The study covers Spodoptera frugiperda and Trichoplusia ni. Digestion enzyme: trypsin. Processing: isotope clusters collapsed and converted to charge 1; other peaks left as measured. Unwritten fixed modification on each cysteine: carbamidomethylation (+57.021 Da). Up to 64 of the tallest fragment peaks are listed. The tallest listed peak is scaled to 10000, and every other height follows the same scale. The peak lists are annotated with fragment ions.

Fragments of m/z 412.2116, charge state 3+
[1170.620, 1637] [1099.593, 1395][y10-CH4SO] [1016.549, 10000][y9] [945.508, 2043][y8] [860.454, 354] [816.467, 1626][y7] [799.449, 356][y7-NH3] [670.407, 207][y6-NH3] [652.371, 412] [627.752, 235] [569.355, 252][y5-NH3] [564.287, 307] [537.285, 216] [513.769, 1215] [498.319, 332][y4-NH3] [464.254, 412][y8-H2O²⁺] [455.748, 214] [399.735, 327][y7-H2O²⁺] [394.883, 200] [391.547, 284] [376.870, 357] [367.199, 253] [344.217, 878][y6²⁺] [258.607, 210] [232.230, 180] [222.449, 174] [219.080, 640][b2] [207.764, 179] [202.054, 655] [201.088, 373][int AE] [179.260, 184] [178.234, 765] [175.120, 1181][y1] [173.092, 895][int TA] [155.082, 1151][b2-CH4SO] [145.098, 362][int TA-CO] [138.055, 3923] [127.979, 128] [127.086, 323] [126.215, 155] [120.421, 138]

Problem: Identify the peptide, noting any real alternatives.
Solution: AM(+15.99)AEETAALRR
Estimated probability: 99%
Alternative assignments: nothing close

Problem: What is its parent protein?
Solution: SFRICE_005175 (SFRICE_005175, A0A2H1WQT2, Spodoptera frugiperda), residues 216 to 226; the same sequence is also encoded elsewhere (other genes: 2).